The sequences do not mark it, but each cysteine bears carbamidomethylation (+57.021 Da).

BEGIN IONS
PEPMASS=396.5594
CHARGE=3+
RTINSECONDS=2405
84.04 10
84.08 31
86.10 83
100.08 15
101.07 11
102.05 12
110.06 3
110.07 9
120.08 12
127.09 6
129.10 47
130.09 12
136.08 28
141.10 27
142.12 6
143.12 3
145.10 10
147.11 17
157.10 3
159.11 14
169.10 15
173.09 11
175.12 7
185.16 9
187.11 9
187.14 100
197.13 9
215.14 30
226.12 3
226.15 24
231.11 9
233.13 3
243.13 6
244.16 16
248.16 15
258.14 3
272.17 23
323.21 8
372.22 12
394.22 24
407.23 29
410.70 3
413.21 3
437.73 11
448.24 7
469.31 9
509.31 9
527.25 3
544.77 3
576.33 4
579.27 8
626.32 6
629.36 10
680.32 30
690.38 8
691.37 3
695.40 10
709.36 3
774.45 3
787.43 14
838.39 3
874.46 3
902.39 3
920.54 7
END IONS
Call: TLVSPNKAETK (firm, 99%)
Precursor mass error: +0.5 ppm; Share of listed intensity explained: 49%; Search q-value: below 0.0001; Order not fixed by the main ion series: T1-L2, A8-E9
Peaks accounted for: [(84.04, "imm(E-H2O)"), (84.08, "imm(K-NH3)"), (86.10, "imm(L/I)"), (102.05, "imm(E)"), (129.10, "y1-H2O"), (130.09, "y1-NH3"), (147.11, "y1"), (187.14, "a2"), (197.13, "b2-H2O"), (215.14, "b2"), (248.16, "y2"), (394.22, "y7 2+"), (437.73, "y8 2+"), (448.24, "y4"), (576.33, "y5"), (690.38, "y6"), (787.43, "y7"), (874.46, "y8")]

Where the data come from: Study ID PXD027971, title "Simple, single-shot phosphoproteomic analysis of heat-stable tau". The study covers Macaca mulatta and Rattus norvegicus. Sample conditions: material: dorsolateral prefrontal cortex; time: 28.6 years of age; age group: aged; extract: heat-stable fraction, total lysate (unenriched). Proteins were digested with trypsin. Instrument = Q Exactive.